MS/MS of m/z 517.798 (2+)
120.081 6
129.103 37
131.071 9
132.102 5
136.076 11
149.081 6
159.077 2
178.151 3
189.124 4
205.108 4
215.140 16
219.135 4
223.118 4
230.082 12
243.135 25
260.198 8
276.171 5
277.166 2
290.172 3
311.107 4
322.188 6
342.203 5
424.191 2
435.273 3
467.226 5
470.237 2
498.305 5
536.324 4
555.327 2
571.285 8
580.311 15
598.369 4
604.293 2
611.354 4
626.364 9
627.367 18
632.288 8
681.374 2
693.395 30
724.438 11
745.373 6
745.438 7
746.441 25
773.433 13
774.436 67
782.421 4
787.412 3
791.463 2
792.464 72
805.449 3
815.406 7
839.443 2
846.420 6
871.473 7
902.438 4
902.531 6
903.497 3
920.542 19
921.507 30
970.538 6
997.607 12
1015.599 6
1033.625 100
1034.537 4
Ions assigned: 467.226 [y3 +REY] | 580.311 [y4 +I] | 693.395 [y5 +L] | 792.464 [y6 +V] | 921.507 [y7 +E] | 243.135 [b2 +IE] | 342.203 [b3 +V] | 903.497 [y7-H2O] | 215.140 [a2] | 136.076 [imm(Y)]
ID: IEVLIREY
Match confidence: secure
Also possible: -
Monoisotopic mass: 1033.5808 Da; Matched intensity: 29%; Protein's organism: Homo sapiens; Precursor neutral mass: 1033.581 Da
Likely interfering peptide: YM(ox)IAHITGL, 2+, precursor 517.77. Ions: 132.102 [y1] | 189.124 [y2] | 290.172 [y3] | 311.107 [b2] | 424.191 [b3] | 611.354 [y6] | 632.288 [b5] | 724.438 [y7] | 745.373 [b6] | 846.420 [b7] | 871.473 [y8]

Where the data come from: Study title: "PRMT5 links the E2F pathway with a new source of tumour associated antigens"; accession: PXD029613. Sample source (organism): Homo sapiens. Recorded for this sample: strain: HCT116; material: colon cancer cells. Was there a digestion step? No, the peptides were measured without protease treatment. Acquired on Orbitrap Fusion Lumos.